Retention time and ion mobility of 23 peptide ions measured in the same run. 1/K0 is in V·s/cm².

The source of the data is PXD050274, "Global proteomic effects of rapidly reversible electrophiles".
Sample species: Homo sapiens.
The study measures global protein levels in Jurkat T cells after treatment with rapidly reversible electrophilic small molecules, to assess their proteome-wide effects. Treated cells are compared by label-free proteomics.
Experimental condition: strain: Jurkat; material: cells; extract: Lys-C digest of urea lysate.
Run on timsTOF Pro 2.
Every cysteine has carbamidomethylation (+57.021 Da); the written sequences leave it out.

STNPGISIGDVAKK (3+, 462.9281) RT 24.5 min; 1/K0 = 0.816
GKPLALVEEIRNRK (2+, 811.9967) RT 25.7 min; 1/K0 = 1.113
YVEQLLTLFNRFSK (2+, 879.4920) RT 46.4 min; 1/K0 = 1.154
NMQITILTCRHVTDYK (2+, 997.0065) RT 29.6 min; 1/K0 = 1.208
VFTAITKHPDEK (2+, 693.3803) RT 18.3 min; 1/K0 = 1.016
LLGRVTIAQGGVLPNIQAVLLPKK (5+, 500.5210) RT 42.1 min; 1/K0 = 0.858
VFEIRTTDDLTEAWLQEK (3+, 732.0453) RT 40.3 min; 1/K0 = 0.935
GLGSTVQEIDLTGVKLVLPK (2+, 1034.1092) RT 43.0 min; 1/K0 = 1.274
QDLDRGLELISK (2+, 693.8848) RT 30.7 min; 1/K0 = 1.010
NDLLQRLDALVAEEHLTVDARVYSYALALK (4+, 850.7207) RT 50.3 min; 1/K0 = 1.059
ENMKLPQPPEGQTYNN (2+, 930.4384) RT 27.6 min; 1/K0 = 1.105
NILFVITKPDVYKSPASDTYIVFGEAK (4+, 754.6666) RT 42.2 min; 1/K0 = 0.999
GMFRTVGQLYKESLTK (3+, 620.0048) RT 31.1 min; 1/K0 = 0.870
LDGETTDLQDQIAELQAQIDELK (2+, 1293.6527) RT 51.0 min; 1/K0 = 1.267
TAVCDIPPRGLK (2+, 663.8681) RT 22.8 min; 1/K0 = 0.965
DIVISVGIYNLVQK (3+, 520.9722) RT 45.2 min; 1/K0 = 0.832
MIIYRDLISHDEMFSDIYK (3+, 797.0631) RT 39.7 min; 1/K0 = 0.963
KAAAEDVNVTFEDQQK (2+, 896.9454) RT 23.3 min; 1/K0 = 1.073
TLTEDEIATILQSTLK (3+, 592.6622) RT 50.0 min; 1/K0 = 0.879
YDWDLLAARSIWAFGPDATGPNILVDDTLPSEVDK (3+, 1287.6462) RT 53.6 min; 1/K0 = 1.140
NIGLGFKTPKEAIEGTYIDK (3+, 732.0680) RT 32.9 min; 1/K0 = 0.948
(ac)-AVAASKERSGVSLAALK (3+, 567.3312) RT 25.8 min; 1/K0 = 0.856
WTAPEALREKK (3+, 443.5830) RT 21.5 min; 1/K0 = 0.721